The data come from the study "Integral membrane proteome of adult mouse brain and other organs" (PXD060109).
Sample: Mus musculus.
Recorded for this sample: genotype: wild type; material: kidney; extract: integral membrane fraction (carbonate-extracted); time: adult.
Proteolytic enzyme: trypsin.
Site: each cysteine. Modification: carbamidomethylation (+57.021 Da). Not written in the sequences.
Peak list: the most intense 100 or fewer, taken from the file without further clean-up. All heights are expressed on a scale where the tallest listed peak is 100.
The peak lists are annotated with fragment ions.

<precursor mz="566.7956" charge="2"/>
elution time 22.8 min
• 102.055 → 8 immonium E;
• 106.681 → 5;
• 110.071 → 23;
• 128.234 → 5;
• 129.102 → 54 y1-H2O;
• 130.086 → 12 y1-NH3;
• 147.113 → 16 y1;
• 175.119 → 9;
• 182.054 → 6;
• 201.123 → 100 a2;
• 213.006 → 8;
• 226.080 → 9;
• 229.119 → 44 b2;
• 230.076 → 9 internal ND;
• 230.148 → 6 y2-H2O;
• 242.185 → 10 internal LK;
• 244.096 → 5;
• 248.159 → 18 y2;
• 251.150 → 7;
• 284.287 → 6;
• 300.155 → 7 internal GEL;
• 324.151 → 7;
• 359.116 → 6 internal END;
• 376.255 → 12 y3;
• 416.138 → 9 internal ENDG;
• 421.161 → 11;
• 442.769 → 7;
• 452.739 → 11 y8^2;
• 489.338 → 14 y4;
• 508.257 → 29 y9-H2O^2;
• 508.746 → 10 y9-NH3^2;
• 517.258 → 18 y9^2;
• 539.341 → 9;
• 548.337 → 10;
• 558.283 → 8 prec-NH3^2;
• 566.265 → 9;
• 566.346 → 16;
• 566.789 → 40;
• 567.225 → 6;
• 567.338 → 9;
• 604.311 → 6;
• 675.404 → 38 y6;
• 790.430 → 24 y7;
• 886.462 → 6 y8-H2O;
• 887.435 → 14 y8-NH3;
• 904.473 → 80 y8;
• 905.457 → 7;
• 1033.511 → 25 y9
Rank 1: VENDGELKTK (99%)
Mass error: -0.5 ppm; Intensity explained: 73%; Order taken from the database: G5-E6